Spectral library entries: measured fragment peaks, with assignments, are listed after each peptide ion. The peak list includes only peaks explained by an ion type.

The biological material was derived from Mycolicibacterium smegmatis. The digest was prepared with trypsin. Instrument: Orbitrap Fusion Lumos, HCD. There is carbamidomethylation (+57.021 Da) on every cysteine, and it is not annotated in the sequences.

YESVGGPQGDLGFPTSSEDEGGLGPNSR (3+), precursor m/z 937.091
pico m/z 171.112, int. 0.135 (LG internal)
pico m/z 175.119, int. 0.039 (y1)
pico m/z 181.096, int. 0.044 (PT-18 internal)
pico m/z 199.107, int. 0.080 (PT internal)
pico m/z 226.118, int. 0.054 (PQ internal)
pico m/z 262.150, int. 0.059 (y2)
pico m/z 265.117, int. 0.074 (a2)
pico m/z 283.139, int. 0.093 (GPQ internal)
pico m/z 293.112, int. 0.131 (b2)
pico m/z 362.134, int. 0.107 (b3-18)
pico m/z 380.145, int. 0.048 (b3)
pico m/z 398.166, int. 0.146 (PQGD internal)
pico m/z 461.201, int. 0.036 (b4-18)
pico m/z 473.245, int. 0.387 (y4)
pico m/z 502.214, int. 0.043 (PTSSE internal)
pico m/z 513.242, int. 0.040 (y5-17)
pico m/z 530.266, int. 1.000 (y5)
pico m/z 617.237, int. 0.090 (PTSSED internal)
pico m/z 643.350, int. 0.163 (y6)
pico m/z 694.304, int. 0.035 (y14-18^2+)
pico m/z 700.371, int. 0.222 (y7)
pico m/z 742.831, int. 0.140 (y15-18^2+)
pico m/z 751.836, int. 0.501 (y15^2+)
pico m/z 757.392, int. 0.567 (y8)
pico m/z 825.368, int. 0.079 (y16^2+)
pico m/z 868.417, int. 0.094 (y9-18)
pico m/z 886.433, int. 0.318 (y9)
pico m/z 1001.459, int. 0.345 (y10)
pico m/z 1085.483, int. 0.040 (b11-18)
pico m/z 1130.503, int. 0.117 (y11)
pico m/z 1160.506, int. 0.063 (b12)
pico m/z 1166.033, int. 0.040 (y24^2+)
pico m/z 1199.519, int. 0.038 (y12-18)
pico m/z 1217.533, int. 0.141 (y12)
pico m/z 1289.571, int. 0.071 (b13-18)
pico m/z 1304.566, int. 0.151 (y13)
pico m/z 1307.585, int. 0.141 (b13)
pico m/z 1405.607, int. 0.084 (y14)
pico m/z 1484.648, int. 0.038 (y15-18)
pico m/z 1502.665, int. 0.129 (y15)
pico m/z 1503.665, int. 0.138 (y15 isotope)
Probability correct: 99%

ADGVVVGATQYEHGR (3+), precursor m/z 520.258
pico m/z 159.076, int. 0.187 (a2)
pico m/z 171.148, int. 0.515 (VV-28 internal)
pico m/z 187.070, int. 0.372 (b2)
pico m/z 199.143, int. 0.201 (VV internal)
pico m/z 232.140, int. 0.212 (y2)
pico m/z 244.092, int. 0.515 (b3)
pico m/z 256.164, int. 0.484 (GVV internal)
pico m/z 315.165, int. 0.442 (a4)
pico m/z 325.149, int. 0.216 (b4-18)
pico m/z 343.160, int. 0.262 (b4)
pico m/z 369.198, int. 0.336 (y3)
pico m/z 445.707, int. 0.304 (y7^2+)
pico m/z 472.220, int. 0.103 (y8-18^2+)
pico m/z 481.226, int. 0.175 (y8^2+)
pico m/z 498.240, int. 0.261 (y4)
pico m/z 500.731, int. 0.287 (y9-18^2+)
pico m/z 509.737, int. 0.976 (y9^2+)
pico m/z 550.264, int. 0.149 (y10-18^2+)
pico m/z 559.271, int. 1.000 (y10^2+)
pico m/z 608.804, int. 0.677 (y11^2+)
pico m/z 661.302, int. 0.635 (y5)
pico m/z 686.847, int. 0.097 (y13^2+)
pico m/z 772.335, int. 0.088 (y6-17)
pico m/z 789.360, int. 0.319 (y6)
pico m/z 890.407, int. 0.476 (y7)
pico m/z 961.442, int. 0.078 (y8)
pico m/z 1018.465, int. 0.995 (y9)
pico m/z 1117.531, int. 0.134 (y10)
Probability correct: 99%

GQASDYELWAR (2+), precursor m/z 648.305
pico m/z 136.075, int. 0.193 (imm Y)
pico m/z 169.060, int. 0.477 (b2-17)
pico m/z 175.118, int. 0.138 (y1)
pico m/z 186.086, int. 1.000 (b2)
pico m/z 240.096, int. 0.053 (b3-17)
pico m/z 246.155, int. 0.186 (y2)
pico m/z 257.123, int. 0.256 (b3)
pico m/z 327.129, int. 0.035 (b4-17)
pico m/z 344.156, int. 0.030 (b4)
pico m/z 419.215, int. 0.029 (y6^2+)
pico m/z 432.234, int. 0.297 (y3)
pico m/z 545.317, int. 0.301 (y4)
pico m/z 546.755, int. 0.031 (y9-18^2+)
pico m/z 610.787, int. 0.069 (y10-18^2+)
pico m/z 674.359, int. 0.271 (y5)
pico m/z 837.423, int. 0.403 (y6)
pico m/z 952.449, int. 0.293 (y7)
pico m/z 1021.463, int. 0.033 (y8-18)
pico m/z 1039.481, int. 0.587 (y8)
pico m/z 1092.503, int. 0.030 (y9-18)
pico m/z 1110.516, int. 0.685 (y9)
Probability correct: 99%

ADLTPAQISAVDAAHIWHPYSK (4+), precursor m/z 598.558
pico m/z 159.076, int. 0.162 (a2)
pico m/z 169.096, int. 0.223 (PA internal)
pico m/z 187.070, int. 0.193 (b2)
pico m/z 187.143, int. 0.186 (LT-28 internal)
pico m/z 201.122, int. 0.168 (IS internal)
pico m/z 215.138, int. 0.236 (LT internal)
pico m/z 286.139, int. 0.277 (AVD internal)
pico m/z 297.154, int. 0.745 (PAQ internal)
pico m/z 300.154, int. 0.189 (b3)
pico m/z 357.176, int. 0.159 (AVDA internal)
pico m/z 383.191, int. 0.208 (b4-18)
pico m/z 401.201, int. 0.337 (b4)
pico m/z 410.238, int. 0.144 (PAQI internal)
pico m/z 480.242, int. 0.084 (b5-18)
pico m/z 494.258, int. 0.719 (y4)
pico m/z 568.306, int. 0.093 (PAQISA internal)
pico m/z 569.789, int. 0.116 (y9^2+)
pico m/z 662.822, int. 0.550 (y11^2+)
pico m/z 664.339, int. 0.916 (y18^3+)
pico m/z 747.875, int. 0.345 (y13^2+)
pico m/z 791.390, int. 1.000 (y14^2+)
pico m/z 817.396, int. 0.273 (y6)
pico m/z 847.933, int. 0.596 (y15^2+)
pico m/z 903.452, int. 0.204 (y16-17^2+)
pico m/z 903.948, int. 0.263 (y16-17^2+ isotope)
pico m/z 930.470, int. 0.283 (y7)
pico m/z 947.479, int. 0.181 (y17^2+)
pico m/z 1067.543, int. 0.160 (y8)
pico m/z 1138.570, int. 0.132 (y9)
Probability correct: 99%